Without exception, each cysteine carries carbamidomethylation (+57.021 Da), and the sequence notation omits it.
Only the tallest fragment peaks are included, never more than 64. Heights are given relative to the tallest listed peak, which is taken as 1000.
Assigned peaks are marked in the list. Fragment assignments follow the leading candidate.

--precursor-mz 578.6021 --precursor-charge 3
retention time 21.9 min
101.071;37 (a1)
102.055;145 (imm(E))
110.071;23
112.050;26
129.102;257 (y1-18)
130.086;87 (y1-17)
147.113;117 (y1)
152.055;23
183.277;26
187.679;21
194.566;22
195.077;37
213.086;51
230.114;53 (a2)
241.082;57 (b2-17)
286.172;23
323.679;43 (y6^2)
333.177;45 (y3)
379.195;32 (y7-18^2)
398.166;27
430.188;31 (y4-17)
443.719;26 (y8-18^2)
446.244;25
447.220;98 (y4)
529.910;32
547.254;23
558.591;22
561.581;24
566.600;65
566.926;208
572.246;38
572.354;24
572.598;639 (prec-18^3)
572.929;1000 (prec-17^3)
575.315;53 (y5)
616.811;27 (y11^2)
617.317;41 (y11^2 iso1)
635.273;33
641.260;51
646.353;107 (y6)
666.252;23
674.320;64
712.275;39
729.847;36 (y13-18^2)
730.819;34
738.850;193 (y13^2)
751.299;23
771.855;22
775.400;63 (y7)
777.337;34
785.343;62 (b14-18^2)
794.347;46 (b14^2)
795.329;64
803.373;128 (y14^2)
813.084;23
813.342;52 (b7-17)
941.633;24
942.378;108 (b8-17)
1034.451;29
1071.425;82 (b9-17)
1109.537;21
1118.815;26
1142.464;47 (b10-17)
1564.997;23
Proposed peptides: {"QEEDRATEEAKNGEK": "99%"}
Mods: none
Molecular formula: C68H112N22O31
Theoretical neutral mass: 1732.7864 Da
Error: -1.1 ppm
Share of listed intensity explained: 74%
Bonds covered: 9 of 14
From protein: CapZ-interacting protein (RCSD1, Q6JBY9)

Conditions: This sample is of Homo sapiens origin. enzyme=trypsin. Which fragmentation method? HCD.